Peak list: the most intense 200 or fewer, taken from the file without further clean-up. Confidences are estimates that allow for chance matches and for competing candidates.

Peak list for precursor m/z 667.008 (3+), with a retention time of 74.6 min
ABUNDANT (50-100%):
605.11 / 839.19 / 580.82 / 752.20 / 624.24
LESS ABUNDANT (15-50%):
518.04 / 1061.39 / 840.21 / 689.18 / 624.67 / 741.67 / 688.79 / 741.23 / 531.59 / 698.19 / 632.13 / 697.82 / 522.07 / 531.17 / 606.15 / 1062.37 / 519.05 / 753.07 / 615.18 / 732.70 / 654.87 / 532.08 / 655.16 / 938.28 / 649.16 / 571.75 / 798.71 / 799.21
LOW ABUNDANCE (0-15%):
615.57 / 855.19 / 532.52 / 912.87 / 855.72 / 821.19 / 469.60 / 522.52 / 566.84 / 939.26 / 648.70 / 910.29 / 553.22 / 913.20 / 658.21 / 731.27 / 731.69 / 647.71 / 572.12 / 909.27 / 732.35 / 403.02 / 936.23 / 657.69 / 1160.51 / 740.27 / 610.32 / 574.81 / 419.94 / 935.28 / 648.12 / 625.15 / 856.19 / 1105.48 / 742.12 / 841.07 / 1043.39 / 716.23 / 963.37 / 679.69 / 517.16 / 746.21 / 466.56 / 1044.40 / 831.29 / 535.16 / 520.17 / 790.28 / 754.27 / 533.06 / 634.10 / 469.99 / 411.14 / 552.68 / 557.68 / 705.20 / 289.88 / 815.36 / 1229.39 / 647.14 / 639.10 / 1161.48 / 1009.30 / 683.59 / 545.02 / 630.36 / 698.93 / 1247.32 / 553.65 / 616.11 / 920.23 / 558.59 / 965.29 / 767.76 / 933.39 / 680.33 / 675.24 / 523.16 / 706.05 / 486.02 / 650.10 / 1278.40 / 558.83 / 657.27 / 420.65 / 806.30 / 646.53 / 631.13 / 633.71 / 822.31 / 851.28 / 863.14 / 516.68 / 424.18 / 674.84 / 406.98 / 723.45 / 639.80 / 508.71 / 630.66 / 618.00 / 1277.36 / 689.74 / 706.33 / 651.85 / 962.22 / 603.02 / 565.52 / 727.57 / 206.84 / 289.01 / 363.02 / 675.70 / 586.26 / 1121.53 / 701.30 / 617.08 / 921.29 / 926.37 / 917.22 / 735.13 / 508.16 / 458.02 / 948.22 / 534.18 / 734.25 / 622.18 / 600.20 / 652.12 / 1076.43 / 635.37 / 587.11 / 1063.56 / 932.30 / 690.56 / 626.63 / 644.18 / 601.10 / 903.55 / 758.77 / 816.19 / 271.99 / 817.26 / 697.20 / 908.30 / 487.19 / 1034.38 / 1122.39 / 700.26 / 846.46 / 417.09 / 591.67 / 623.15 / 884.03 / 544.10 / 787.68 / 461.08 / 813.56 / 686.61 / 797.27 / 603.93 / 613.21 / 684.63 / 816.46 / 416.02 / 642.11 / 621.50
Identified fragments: 403.02 = y3 +IDR | 518.04 = y4 +D | 605.11 = y5 +S | 752.20 = y6 +F | 839.19 = y7 +S | 938.28 = y8 +V | 469.60 = y8^2 | 716.23 = b7 | 831.29 = b8 +D | 932.30 = b9 +T | 1061.39 = b10 +E | 531.59 = b10^2 | 1160.51 = b11 +V | 580.82 = b11^2 | 624.24 = b12^2 +S | 697.82 = b13^2 +F | 741.67 = b14^2 +S | 798.71 = b15^2 +D | 855.19 = b16^2 +I | 912.87 = b17^2 +D | 821.19 = y7-H2O | 1043.39 = b10-H2O | 615.18 = b12-H2O^2 | 688.79 = b13-H2O^2 | 606.15 = y5 13C | 753.07 = y6 13C | 822.31 = y7-H2O 13C | 840.21 = y7 13C | 939.26 = y8 13C | 1062.37 = b10 13C | 1161.48 = b11 13C
Top hit: GLVHPVIDTEVSFSDIDR
Probability correct: 0.99
Other possibilities: -
Molecular formula: C88H139N23O30 | Theoretical neutral mass: 1998.0058 Da | Explained intensity: 42% | Bonds covered: 11 of 17

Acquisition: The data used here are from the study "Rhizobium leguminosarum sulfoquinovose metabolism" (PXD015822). The sample under study is from Rhizobium cf. leguminosarum. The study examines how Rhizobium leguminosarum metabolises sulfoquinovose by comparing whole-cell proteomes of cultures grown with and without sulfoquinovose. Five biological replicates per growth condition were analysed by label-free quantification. Recorded for this sample: material: whole cell lysate; treatment: sulfoquinovose. Digestion: trypsin. Instrument: LTQ Orbitrap Elite, CID. Low-resolution MS/MS; allow 0.5 m/z on fragment masses.